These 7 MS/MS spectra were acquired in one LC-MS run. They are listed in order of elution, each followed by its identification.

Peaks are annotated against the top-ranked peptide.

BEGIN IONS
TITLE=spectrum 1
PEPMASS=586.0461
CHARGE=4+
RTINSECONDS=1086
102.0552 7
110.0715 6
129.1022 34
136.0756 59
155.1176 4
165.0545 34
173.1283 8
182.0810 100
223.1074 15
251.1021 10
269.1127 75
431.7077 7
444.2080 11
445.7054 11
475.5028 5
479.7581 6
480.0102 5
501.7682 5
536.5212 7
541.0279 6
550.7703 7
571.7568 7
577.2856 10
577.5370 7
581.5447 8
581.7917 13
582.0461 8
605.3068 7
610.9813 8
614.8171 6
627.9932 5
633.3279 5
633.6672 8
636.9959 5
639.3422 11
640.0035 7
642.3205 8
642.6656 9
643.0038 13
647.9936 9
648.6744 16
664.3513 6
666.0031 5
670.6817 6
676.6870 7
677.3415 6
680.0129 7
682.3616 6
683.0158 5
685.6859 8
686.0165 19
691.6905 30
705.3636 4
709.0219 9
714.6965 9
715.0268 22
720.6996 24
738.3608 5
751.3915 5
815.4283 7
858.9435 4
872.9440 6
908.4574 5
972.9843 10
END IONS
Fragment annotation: 182.0810 = y1 +Y, 269.1127 = y2 +S, 633.3279 = y16+++, 738.3608 = y19+++ +AED, 444.2080 = b4, 550.7703 = b9++, 614.8171 = b10++ +K, 664.3513 = b11++ +V, 815.4283 = b14++ +SSK, 610.9813 = b16+++ +NS, 648.6744 = b17+++ +L, 691.6905 = b18+++ +E, 720.6996 = b19+++ +S, 251.1021 = y2-H2O, 581.5447 = precursor-H2O++++, 581.7917 = precursor-NH3++++, 102.0552 = Imm-E, 136.0756 = Imm-Y, 582.0461 = precursor-NH3++++ iso1, 633.6672 = y16+++ iso1
Possible identities:
1. KAEDEKQRDKVSSKNSLESY (99%)
Monoisotopic mass: 2340.1557 Da
Explained intensity: 51%
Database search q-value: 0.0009
Source protein: Heat shock cognate 71 kDa protein (HSPA8, P11142)
Protein positions: 526-545
Order not shown by the fragments: A2-D4, E5-D9, S12-K14, N15-S16

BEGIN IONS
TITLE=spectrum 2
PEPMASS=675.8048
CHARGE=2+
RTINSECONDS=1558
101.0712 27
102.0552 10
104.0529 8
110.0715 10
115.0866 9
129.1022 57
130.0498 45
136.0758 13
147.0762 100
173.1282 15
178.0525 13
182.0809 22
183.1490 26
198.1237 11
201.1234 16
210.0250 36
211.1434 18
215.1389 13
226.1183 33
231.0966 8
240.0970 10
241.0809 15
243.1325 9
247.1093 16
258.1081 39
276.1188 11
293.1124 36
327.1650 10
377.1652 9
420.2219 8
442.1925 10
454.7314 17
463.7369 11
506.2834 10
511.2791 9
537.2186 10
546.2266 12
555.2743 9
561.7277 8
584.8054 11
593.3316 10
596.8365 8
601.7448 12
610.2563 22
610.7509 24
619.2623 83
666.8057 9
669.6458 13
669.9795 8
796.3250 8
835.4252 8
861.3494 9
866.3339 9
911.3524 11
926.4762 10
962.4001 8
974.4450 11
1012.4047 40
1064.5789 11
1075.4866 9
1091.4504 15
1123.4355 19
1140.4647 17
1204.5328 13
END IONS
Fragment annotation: 147.0762 = y1 +Q, 276.1188 = y2 +E, 377.1652 = y3 +T, 796.3250 = y6 +KC[Carbamidomethyl]M, 911.3524 = y7 +D, 1012.4047 = y8 +T, 1140.4647 = y9 +Q, 619.2623 = y10++ +P, 211.1434 = b2 +LP, 555.2743 = b5 +QTD, 974.4450 = b8 +KC[Carbamidomethyl]M, 1075.4866 = b9 +T, 1204.5328 = b10 +E, 130.0498 = y1-NH3, 258.1081 = y2-H2O, 1123.4355 = y9-NH3, 561.7277 = y9-H2O++, 610.2563 = y10-H2O++, 610.7509 = y10-NH3++, 183.1490 = a2, 666.8057 = precursor-H2O++, 198.1237 = PQ-CO internal, 226.1183 = PQ internal, 231.0966 = TE internal, 327.1650 = PQT internal, 442.1925 = PQTD internal, 101.0712 = Imm-Q, 102.0552 = Imm-E, 104.0529 = Imm-M
Possible identities:
1. LPQTDKC[Carbamidomethyl]MTEQ (99%)
Monoisotopic mass: 1349.5955 Da
Explained intensity: 57%
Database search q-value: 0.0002
Source protein: Prostaglandin-H2 D-isomerase (PTGDS, P41222)
Protein positions: 180-190
Order not shown by the fragments: K6-M8

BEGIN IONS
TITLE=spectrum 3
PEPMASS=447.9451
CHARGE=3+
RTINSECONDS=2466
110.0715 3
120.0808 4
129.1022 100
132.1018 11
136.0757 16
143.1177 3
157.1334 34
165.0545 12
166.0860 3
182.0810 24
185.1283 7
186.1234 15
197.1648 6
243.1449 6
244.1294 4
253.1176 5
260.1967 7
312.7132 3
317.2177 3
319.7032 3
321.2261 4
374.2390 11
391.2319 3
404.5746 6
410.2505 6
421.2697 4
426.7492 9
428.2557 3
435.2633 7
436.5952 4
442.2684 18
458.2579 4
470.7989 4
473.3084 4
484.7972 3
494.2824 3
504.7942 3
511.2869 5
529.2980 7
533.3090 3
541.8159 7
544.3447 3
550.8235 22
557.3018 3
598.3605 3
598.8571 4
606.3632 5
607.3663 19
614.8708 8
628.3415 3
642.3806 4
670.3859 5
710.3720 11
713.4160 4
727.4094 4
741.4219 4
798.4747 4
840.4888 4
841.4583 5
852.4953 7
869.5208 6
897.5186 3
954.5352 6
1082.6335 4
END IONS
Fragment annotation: 132.1018 = y1 +L, 260.1967 = y2 +K, 317.2177 = y3 +G, 374.2390 = y4 +G, 473.3084 = y5 +V, 544.3447 = y6 +A, 550.8235 = y11++, 607.3663 = y12++ +I, 798.4747 = b7, 869.5208 = b8 +A, 435.2633 = b8++, 484.7972 = b9++ +V, 1082.6335 = b11 +GG, 541.8159 = b11++, 598.3605 = y12-H2O++, 598.8571 = y12-NH3++, 391.2319 = b7-NH3++, 852.4953 = b8-NH3, 426.7492 = b8-NH3++, 504.7942 = b10-NH3++, 533.3090 = b11-NH3++, 442.2684 = precursor-NH3+++, 243.1449 = GGK internal
Possible identities:
1. KITRGIEAVGGKL (99%)
Monoisotopic mass: 1340.8140 Da
Explained intensity: 32%
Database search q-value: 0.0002
Source protein: Cytochrome b-c1 complex subunit 2, mitochondrial (UQCRC2, P22695)
Protein positions: 98-110
Order not shown by the fragments: T3-E7

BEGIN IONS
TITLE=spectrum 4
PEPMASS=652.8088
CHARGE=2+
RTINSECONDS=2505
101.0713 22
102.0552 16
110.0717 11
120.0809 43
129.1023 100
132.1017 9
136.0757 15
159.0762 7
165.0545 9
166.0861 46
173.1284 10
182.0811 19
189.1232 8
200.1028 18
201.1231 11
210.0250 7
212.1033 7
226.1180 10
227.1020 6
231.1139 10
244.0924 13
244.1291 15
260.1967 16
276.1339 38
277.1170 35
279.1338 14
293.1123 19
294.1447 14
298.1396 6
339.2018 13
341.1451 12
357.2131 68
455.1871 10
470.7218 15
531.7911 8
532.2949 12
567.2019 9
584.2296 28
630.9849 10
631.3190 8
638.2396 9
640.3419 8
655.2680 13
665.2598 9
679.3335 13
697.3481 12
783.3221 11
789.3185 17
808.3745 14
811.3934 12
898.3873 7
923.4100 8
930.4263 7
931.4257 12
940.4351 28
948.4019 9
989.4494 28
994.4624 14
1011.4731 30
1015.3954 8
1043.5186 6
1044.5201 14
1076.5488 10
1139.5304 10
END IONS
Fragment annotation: 166.0861 = y1 +F, 294.1447 = y2 +Q, 948.4019 = y8, 244.1291 = b2 +KD, 357.2131 = b3 +I, 697.3481 = b6 +PNE, 811.3934 = b7 +N, 940.4351 = b8 +E, 470.7218 = b8++, 1011.4731 = b9 +A, 1139.5304 = b10 +Q, 276.1339 = y2-H2O, 277.1170 = y2-NH3, 226.1180 = b2-H2O, 227.1020 = b2-NH3, 339.2018 = b3-H2O, 679.3335 = b6-H2O, 923.4100 = b8-NH3, 341.1451 = PNE internal, 455.1871 = PNEN internal, 584.2296 = PNENE internal, 655.2680 = PNENEA internal, 101.0713 = Imm-Q, 102.0552 = Imm-E, 120.0809 = Imm-F
Possible identities:
1. KDIPNENEAQF (99%)
Monoisotopic mass: 1303.6044 Da
Explained intensity: 50%
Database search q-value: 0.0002
Source protein: AP-1 complex subunit beta-1 (AP1B1, Q10567)
Protein positions: 851-861
Order not shown by the fragments: K1-D2, P4-E6

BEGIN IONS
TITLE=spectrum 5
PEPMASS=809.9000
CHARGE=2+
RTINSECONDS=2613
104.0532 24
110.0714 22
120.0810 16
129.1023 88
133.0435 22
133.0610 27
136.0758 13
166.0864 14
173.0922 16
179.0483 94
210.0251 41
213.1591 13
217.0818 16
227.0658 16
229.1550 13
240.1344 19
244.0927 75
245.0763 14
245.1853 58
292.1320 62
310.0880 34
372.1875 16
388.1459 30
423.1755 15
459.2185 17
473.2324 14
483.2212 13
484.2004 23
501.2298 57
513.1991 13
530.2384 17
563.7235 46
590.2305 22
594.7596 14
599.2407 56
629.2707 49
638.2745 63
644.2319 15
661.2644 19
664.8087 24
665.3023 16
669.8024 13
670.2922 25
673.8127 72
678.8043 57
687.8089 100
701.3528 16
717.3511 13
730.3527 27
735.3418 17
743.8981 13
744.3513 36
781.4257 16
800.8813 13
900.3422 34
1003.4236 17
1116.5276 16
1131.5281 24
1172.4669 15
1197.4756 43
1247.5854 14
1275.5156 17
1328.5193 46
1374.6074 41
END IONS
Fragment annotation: 245.1853 = y2 +IL, 244.0927 = b2 +DQ, 372.1875 = b3 +K, 459.2185 = b4 +S, 701.3528 = b7 +GGK, 530.2384 = b11++, 594.7596 = b12++ +E, 638.2745 = b13++ +S, 1374.6074 = b14 +V, 687.8089 = b14++, 744.3513 = b15++ +I, 227.0658 = b2-NH3, 629.2707 = b13-H2O++, 678.8043 = b14-H2O++, 735.3418 = b15-H2O++
Possible identities:
1. DQKSGGKGGEDESVIL (99%)
Monoisotopic mass: 1617.7846 Da
Explained intensity: 31%
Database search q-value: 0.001
Source protein: Rho GTPase-activating protein 26 (ARHGAP26, Q9UNA1)
Protein positions: 304-319
Order not shown by the fragments: D1-Q2, G5-K7, G8-D11

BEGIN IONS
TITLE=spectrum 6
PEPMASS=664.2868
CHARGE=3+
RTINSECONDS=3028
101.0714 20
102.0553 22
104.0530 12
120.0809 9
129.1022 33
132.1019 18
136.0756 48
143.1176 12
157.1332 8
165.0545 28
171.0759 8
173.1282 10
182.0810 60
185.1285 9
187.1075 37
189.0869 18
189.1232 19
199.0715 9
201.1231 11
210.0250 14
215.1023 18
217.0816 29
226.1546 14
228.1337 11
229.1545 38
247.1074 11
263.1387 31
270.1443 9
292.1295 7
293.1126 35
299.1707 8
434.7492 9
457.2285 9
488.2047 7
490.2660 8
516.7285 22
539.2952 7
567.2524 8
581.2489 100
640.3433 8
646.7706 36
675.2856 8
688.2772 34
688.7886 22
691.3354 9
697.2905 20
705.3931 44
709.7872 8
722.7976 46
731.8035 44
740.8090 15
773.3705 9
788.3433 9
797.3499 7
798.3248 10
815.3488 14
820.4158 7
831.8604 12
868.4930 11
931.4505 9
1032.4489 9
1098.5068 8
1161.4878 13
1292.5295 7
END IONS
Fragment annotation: 182.0810 = y1 +Y, 457.2285 = b3 +RYH, 773.3705 = b6 +TSQ, 1032.4489 = b9 +SGD, 516.7285 = b9++, 1161.4878 = b10 +E, 581.2489 = b10++, 1292.5295 = b11 +M, 646.7706 = b11++, 697.2905 = b12++ +T, 740.8090 = b13++ +S, 797.3499 = b14++ +L, 293.1126 = y2-H2O, 731.8035 = b13-H2O++, 788.3433 = b14-H2O++, 831.8604 = b15-H2O++, 171.0759 = TS-H2O internal, 173.1282 = SL-CO internal, 189.0869 = TS internal, 199.0715 = SE-H2O internal, 201.1231 = SL internal, 217.0816 = SE internal, 101.0714 = Imm-Q, 102.0553 = Imm-E, 104.0530 = Imm-M, 136.0756 = Imm-Y
Possible identities:
1. RYHTSQSGDEMTSLSEY (99%)
Monoisotopic mass: 1989.8374 Da
Explained intensity: 49%
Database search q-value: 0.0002
Source protein: Heat shock protein HSP 90-beta (HSP90AB1, P08238)
Protein positions: 456-472
Order not shown by the fragments: R1-H3, T4-Q6, S7-D9, S15-E16

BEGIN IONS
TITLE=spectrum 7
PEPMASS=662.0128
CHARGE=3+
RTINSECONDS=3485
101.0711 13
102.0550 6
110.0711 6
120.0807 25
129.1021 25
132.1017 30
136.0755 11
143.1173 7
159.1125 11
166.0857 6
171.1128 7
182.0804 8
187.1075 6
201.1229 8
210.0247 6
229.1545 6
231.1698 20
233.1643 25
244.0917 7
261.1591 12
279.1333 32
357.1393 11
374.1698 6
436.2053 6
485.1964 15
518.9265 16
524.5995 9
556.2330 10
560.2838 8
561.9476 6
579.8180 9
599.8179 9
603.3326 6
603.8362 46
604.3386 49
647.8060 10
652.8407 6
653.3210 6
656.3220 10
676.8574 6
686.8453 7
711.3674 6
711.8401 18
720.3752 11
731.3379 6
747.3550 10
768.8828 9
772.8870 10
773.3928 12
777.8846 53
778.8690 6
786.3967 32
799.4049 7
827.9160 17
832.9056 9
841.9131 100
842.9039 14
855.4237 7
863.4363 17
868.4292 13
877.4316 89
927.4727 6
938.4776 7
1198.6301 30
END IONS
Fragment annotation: 132.1017 = y1 +L, 231.1698 = y2 +V, 786.3967 = y8, 261.1591 = b2 +FL, 799.4049 = b7, 1198.6301 = b11, 599.8179 = b11++, 676.8574 = b13++ +PG, 720.3752 = b14++ +S, 777.8846 = b15++ +D, 841.9131 = b16++ +Q, 877.4316 = b17++ +A, 768.8828 = b15-H2O++, 832.9056 = b16-H2O++, 868.4292 = b17-H2O++, 233.1643 = a2, 143.1173 = VA-CO internal, 171.1128 = VA internal, 201.1229 = LS internal, 244.0917 = DQ internal, 357.1393 = PGSD internal, 485.1964 = PGSDQ internal, 556.2330 = PGSDQA internal, 101.0711 = Imm-Q, 110.0711 = Imm-H, 120.0807 = Imm-F
Possible identities:
1. FLSQSHVARATPGSDQAVL (99%)
Monoisotopic mass: 1983.0174 Da
Explained intensity: 56%
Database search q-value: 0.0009
Source protein: Neurochondrin (NCDN, Q9UBB6)
Protein positions: 602-620
Order not shown by the fragments: F1-L2, S3-V7, A8-T11, P12-G13

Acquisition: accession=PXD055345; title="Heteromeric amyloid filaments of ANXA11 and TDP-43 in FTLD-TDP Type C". The biological source of the sample is Homo sapiens. Sarkosyl-insoluble filaments, HFIP disassembly, urea, reduction/alkylation, chymotrypsin digestion, STAGE-tip fractionation (5-60% MeCN), nanoLC C18, Q Exactive Plus, DDA top15. Conditions of this sample: material: prefrontal cortex, sarkosyl-insoluble filament extract; clinical group: FTLD-TDP type C; extract: sarkosyl-insoluble, chymotrypsin digest; fraction: 1. The protease used was chymotrypsin. The fragmentation method was HCD, and the measurements were made on Q Exactive Plus.